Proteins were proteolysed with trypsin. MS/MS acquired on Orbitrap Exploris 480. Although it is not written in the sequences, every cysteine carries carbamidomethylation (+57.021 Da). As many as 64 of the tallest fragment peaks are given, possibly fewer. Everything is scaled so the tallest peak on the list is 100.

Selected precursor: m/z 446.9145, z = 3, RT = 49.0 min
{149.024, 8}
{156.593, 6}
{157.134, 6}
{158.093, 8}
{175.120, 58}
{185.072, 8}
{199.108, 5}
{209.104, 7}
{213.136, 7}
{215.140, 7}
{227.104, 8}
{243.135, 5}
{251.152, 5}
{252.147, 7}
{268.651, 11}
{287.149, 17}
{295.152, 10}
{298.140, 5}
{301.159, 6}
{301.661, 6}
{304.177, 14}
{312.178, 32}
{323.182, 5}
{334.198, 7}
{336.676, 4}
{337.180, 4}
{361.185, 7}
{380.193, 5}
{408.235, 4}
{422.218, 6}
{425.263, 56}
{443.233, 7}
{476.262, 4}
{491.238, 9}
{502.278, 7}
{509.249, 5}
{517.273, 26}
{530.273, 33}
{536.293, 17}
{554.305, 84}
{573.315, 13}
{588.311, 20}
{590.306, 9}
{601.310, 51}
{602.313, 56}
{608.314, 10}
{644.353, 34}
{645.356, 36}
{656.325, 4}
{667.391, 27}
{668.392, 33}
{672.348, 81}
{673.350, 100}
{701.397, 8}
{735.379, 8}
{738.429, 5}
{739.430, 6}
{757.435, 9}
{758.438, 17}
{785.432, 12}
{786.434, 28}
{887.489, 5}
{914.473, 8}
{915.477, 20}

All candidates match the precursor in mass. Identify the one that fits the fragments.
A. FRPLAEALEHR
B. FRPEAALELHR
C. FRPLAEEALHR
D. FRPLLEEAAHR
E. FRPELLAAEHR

Candidate B: FRPEAALELHR. How many b and y ions match? 6 for A, 17 for B, 8 for C, 4 for D and 5 for E.

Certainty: 0.99
Assigned peaks:
554.305: y4
672.348: b6
175.120: y1
425.263: y3
601.310: b5
644.353: a6
530.273: b4
312.178: y2
667.391: y5
536.293: y4-H2O
287.149: b2-NH3
304.177: b2
573.315: a5
785.432: b7
268.651: y4-H2O++
295.152: y2-NH3
757.435: a7
914.473: b8
227.104: int. PE
158.093: y1-NH3
213.136: y3++
502.278: a4
334.198: y5++
215.140: int. LE-CO
156.593: y2++
301.159: b5++
199.108: int. PE-CO
298.140: int. PEA
738.429: y6
380.193: int. ELH
243.135: int. LE
251.152: int. LH
408.235: y3-NH3
336.676: b6++